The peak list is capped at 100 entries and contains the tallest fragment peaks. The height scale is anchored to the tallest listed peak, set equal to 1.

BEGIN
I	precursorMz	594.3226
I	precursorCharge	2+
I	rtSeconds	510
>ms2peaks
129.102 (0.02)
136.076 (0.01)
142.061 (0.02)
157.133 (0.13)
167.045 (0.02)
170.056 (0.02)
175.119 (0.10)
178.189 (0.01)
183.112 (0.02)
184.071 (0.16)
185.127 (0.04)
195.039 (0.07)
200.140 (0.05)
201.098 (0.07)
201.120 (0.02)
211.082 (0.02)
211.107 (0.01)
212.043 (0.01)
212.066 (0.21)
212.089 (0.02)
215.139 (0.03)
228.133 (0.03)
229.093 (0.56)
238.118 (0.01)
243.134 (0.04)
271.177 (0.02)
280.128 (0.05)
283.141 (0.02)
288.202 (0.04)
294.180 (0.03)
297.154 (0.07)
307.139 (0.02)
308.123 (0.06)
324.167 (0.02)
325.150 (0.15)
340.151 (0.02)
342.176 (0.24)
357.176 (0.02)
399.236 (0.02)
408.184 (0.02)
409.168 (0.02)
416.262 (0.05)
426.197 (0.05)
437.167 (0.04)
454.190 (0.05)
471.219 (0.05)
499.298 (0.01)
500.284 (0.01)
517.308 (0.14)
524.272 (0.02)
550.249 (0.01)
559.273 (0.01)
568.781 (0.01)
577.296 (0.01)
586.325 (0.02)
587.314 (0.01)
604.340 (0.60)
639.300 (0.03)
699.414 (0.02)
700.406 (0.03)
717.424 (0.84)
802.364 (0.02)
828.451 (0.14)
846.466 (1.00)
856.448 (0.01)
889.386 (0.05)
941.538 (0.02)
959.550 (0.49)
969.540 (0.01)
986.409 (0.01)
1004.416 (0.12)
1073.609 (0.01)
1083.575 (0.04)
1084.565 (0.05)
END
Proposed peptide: NNLELSTQLR
Assignment confidence: 99%
Other contenders: -
Precursor error: +0.0 ppm; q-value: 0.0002; Observed mass: 1186.631 Da; Residues the ladder does not order: none
Fragment matches:
mz,ion
175.119,y(1)
200.140,NL-28 internal
201.098,a(2)
211.082,b(2)-18
212.066,b(2)-17
215.139,LE-28 internal
228.133,NL internal
229.093,b(2)
243.134,LE internal
271.177,y(2)-17
288.202,y(2)
324.167,b(3)-18
325.150,b(3)-17
342.176,b(3)
357.176,NLE internal
399.236,y(3)-17
416.262,y(3)
454.190,b(4)-17
471.219,b(4)
499.298,y(4)-18
500.284,y(4)-17
517.308,y(4)
586.325,y(5)-18
587.314,y(5)-17
604.340,y(5)
699.414,y(6)-18
717.424,y(6)
828.451,y(7)-18
846.466,y(7)
941.538,y(8)-18
959.550,y(8)

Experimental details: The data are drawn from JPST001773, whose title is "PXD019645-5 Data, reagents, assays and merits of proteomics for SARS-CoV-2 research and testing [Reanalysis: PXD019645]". Digestion enzyme: trypsin. Instrument | Orbitrap Fusion Lumos.